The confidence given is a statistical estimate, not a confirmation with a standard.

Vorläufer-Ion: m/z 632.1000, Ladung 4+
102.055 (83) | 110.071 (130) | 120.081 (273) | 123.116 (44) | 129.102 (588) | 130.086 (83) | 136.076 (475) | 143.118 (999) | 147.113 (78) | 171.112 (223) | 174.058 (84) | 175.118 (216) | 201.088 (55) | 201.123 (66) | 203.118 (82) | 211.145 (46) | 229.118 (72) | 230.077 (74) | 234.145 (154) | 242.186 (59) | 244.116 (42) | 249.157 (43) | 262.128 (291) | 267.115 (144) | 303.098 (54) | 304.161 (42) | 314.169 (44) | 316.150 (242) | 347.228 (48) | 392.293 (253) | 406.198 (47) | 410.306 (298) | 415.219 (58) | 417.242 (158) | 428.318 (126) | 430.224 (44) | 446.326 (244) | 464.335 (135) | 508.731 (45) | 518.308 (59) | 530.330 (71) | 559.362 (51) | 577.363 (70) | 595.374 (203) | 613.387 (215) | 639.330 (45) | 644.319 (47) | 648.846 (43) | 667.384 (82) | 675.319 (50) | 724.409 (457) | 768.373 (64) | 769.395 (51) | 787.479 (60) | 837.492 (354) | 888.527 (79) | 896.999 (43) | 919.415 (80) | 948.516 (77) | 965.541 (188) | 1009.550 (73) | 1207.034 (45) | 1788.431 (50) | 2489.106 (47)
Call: GISDLVLKEYLDNVQLGHILER isolated at M+1 [90%]
Calculated mass: 2523.3697 Da
Explained intensity: 44%
Species: Homo sapiens
Neutral mass: 2524.371 Da (M+1 peak)
Stretches of unproven order: G1-I2, S3-V14
Annotation:
- E immonium, 102.055
- H immonium, 110.071
- Y immonium, 136.076
- a2, 143.118
- b2, 171.112
- y1, 175.118
- y2, 304.161
- internal-ISD, 316.150
- internal-EYL, 406.198
- internal-SDLV, 415.219
- y3, 417.242
- y4, 530.330
- y5, 667.384
- y6, 724.409
- y7, 837.492
- y8-NH3, 948.516
- y8, 965.541

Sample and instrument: Sample: Homo sapiens. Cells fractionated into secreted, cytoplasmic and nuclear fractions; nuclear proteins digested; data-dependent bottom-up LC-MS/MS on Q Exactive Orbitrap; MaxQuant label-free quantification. Conditions of this sample: material: primary fibroblasts; treatment: untreated control; extract: nuclear protein fraction; method: LC-MS/MS Q Exactive, data-dependent, label-free. Enzymatic digestion was performed using trypsin. Fragmentation by HCD.